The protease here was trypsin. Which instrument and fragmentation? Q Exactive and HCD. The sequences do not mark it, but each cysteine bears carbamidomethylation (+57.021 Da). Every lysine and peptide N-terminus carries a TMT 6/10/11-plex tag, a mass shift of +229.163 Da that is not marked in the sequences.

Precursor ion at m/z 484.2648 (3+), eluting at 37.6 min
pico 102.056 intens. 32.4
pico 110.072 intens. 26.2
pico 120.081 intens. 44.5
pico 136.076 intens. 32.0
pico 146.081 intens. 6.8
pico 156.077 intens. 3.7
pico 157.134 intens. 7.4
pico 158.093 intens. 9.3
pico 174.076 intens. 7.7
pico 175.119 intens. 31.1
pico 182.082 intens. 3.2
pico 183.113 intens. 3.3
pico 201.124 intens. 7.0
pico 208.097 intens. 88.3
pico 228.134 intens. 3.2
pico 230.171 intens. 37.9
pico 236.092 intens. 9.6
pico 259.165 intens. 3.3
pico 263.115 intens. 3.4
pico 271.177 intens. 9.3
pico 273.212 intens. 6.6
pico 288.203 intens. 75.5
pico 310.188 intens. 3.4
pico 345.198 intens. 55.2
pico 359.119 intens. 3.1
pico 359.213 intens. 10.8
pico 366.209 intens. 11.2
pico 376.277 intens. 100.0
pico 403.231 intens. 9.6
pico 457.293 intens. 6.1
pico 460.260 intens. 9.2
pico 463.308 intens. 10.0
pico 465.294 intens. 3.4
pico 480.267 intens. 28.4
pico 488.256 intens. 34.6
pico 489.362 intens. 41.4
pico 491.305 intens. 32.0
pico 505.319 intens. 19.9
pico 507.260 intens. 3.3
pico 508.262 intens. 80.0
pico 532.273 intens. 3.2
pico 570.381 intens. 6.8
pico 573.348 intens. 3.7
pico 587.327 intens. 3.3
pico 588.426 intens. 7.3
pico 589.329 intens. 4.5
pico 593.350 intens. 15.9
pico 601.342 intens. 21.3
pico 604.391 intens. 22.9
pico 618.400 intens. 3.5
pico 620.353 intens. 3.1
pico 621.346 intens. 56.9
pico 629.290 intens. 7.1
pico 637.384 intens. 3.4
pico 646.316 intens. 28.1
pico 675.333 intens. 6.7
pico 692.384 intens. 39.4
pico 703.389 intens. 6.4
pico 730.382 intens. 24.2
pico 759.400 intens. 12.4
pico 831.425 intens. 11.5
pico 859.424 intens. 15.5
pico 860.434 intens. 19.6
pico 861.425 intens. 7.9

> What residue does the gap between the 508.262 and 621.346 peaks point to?
With a residue mass of 113.084, leucine or isoleucine (L/I) matches the gap of 113.084.

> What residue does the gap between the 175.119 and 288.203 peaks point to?
That is a gap of 113.084, so it matches leucine or isoleucine (L/I) (residue mass 113.084).

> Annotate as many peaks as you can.
- imm. E, 102.056
- imm. Y, 136.076
- y1-NH3, 158.093
- y1, 175.119
- whole tag, 230.171
- y2-NH3, 271.177
- y2, 288.203
- b1, 345.198
- NED internal, 359.119
- y3, 403.231
- a2, 480.267
- b2, 508.262
- y4, 532.273
- a3, 593.350
- b3, 621.346
- y5-NH3, 629.290
- y5, 646.316
- b4, 692.384
- y6, 759.400

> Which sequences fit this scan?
{"DYIALNEDLR": "probable"}
Likely co-fragmented peptide: EELEEVIK, 3+, precursor 482.95. Ions: y1 376.277, b2 488.256, y2 489.362, y3 588.426, b3 601.342, b4 730.382, b5 859.424